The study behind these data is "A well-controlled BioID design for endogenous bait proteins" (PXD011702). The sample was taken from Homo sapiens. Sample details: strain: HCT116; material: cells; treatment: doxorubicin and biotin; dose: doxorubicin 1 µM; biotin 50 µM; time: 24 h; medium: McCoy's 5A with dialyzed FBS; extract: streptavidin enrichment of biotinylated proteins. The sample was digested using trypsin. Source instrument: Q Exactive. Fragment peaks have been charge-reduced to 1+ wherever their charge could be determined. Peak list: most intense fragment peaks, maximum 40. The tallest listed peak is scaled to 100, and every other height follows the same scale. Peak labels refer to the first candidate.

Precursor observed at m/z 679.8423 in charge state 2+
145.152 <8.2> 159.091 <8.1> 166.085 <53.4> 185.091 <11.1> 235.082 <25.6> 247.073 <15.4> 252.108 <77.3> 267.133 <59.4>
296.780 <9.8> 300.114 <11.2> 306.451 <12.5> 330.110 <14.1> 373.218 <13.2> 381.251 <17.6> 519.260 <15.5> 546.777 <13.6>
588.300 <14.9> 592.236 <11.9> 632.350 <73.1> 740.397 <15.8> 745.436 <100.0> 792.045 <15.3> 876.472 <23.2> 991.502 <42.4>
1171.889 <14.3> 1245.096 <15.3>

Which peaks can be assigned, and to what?
y1 (166.085), b2-NH3 (235.082), internal-MD (247.073), b2 (252.108), y2 (267.133), b7^2 (373.218), internal-PGLL (381.251), b5 (519.260), b10^2 (546.777), b11-H2O^2 (588.300), b6 (632.350), b7 (745.436), b8 (876.472), b9 (991.502)

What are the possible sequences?
1. NHPGLLLMDTTF - confident

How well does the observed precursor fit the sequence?
The expected m/z is 679.8423, making the error 0.0 ppm.

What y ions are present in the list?
y1 and y2.